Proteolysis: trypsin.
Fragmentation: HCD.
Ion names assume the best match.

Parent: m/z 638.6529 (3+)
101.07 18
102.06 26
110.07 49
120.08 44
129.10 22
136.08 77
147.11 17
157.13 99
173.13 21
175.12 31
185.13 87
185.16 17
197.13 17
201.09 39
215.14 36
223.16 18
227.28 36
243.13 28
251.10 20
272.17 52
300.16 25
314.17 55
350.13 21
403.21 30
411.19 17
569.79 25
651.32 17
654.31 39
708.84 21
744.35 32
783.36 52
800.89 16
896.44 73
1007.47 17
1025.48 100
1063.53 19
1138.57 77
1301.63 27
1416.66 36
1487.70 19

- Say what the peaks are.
  102.06 E immonium | 110.07 H immonium | 136.08 Y immonium | 157.13 a2 | 175.12 y1 | 185.13 b2 | 201.09 AE internal | 215.14 EL-CO internal | 243.13 EL internal | 272.17 y2 | 300.16 LAD internal | 314.17 b3 | 350.13 ADY internal | 403.21 y3 | 569.79 y9 2+ | 651.32 y10 2+ | 654.31 y5 | 708.84 y11 2+ | 744.35 y12 2+ | 783.36 y6 | 800.89 y13 2+ | 896.44 y7 | 1007.47 y8-H2O | 1025.48 y8 | 1138.57 y9 | 1301.63 y10 | 1416.66 y11 | 1487.70 y12

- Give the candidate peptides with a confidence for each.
  1) IAELADYLELENHMPR, probability 0.99